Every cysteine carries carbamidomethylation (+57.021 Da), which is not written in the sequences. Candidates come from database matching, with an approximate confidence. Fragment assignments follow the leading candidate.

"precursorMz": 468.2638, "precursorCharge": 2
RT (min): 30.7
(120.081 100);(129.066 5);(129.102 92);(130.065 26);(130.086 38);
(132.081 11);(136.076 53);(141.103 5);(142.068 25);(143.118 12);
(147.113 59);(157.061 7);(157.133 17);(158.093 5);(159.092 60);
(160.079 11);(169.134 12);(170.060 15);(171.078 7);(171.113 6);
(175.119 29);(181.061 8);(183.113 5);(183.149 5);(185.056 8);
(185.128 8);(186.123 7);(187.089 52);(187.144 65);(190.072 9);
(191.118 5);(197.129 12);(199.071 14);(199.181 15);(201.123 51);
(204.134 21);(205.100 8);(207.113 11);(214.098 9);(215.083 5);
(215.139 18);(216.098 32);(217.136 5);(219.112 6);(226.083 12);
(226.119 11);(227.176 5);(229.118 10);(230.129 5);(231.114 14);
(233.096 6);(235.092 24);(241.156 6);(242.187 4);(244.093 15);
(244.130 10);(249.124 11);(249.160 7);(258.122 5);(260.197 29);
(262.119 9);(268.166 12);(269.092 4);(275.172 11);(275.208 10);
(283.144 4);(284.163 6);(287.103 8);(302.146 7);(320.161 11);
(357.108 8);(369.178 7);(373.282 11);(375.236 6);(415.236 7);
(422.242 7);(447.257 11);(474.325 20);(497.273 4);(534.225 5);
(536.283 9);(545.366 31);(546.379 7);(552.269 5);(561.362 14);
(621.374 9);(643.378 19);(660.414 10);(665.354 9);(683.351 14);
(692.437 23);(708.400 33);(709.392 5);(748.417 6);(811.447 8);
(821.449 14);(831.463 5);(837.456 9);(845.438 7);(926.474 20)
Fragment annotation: 147.113 is y1+ +K, 260.197 is y2+ +L, 373.282 is y3+ +L, 474.325 is y4+ +T, 545.366 is y5+ +A, 692.437 is y6+ +F, 244.093 is b2+ +NE, 129.102 is y1-H2O+, 130.086 is y1-NH3+, 242.187 is y2-H2O+, 226.083 is b2-H2O+, 216.098 is a2+, 320.161 is int(FAT), 120.081 is imm. F
Top hit: NEFATLLK (prob. 0.99)
PTMs: none; Chemical formula: C43H70N10O13; Calculated monoisotopic mass: 934.5124 Da; Precursor error: +0.7 ppm; Matched intensity: 30%; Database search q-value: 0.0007; Protein: EF-hand domain-containing protein (A0A8V1AG73); Order not fixed by the main ion series: N1-E2
Further peaks fit a co-eluting peptide: MMTIDKFNFAGK, charge 3, m/z 468.23; its peaks: 204.134 is y2+, 275.172 is y3+, 422.242 is y4+, 536.283 is y5+, 683.351 is y6+, 811.447 is y7+, 926.474 is y8+

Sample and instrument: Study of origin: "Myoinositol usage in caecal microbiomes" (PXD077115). The material is from Gallus gallus. Conditions of this sample: material: enrichment culture cell pellet from caecal digesta; treatment: 13C-labelled myo-inositol, 1 mM; dose: 1 mM; time: 8 hour incubation; medium: anaerobic minimal medium, 39 °C. Protein cleavage by trypsin. Instrument: Q Exactive HF, HCD.